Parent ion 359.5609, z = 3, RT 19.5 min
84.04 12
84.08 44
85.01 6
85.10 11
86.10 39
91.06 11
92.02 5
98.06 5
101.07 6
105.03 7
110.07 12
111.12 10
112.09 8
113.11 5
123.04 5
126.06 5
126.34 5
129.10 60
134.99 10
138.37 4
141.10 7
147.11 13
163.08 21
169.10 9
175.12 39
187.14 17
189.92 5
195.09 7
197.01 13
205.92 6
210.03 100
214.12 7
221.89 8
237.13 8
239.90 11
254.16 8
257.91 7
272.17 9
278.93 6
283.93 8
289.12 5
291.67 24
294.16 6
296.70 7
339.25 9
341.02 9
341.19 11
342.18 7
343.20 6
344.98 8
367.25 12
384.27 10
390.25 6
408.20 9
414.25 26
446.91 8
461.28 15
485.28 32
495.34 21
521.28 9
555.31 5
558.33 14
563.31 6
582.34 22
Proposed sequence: RPLKPAAAPR
Certainty: 99%
Modified residues: none | Formula: C48H85N17O11 | Calculated monoisotopic mass: 1075.6614 Da | Precursor mass error: -0.5 ppm | Intensity explained: 37% | Measured neutral mass: 1075.661 Da | Peptide ends: one end was not made by the enzyme | Residues whose order the peaks leave open: R1-P2
Assignments:
84.08  immonium K-NH3
86.10  immonium L/I
112.09  immonium R-NH3
175.12  y1
214.12  internal AAA
237.13  b2-NH3
254.16  b2
272.17  y2
291.67  y6^2+
296.70  b5^2+
339.25  a3
367.25  b3
414.25  y4
485.28  y5
495.34  b4
582.34  y6

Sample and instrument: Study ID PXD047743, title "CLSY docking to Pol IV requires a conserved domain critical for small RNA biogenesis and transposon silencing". The specimen is from Arabidopsis thaliana. The sample: material: flowers, immunoprecipitated. enzyme=trypsin. The spectra were recorded on Q Exactive.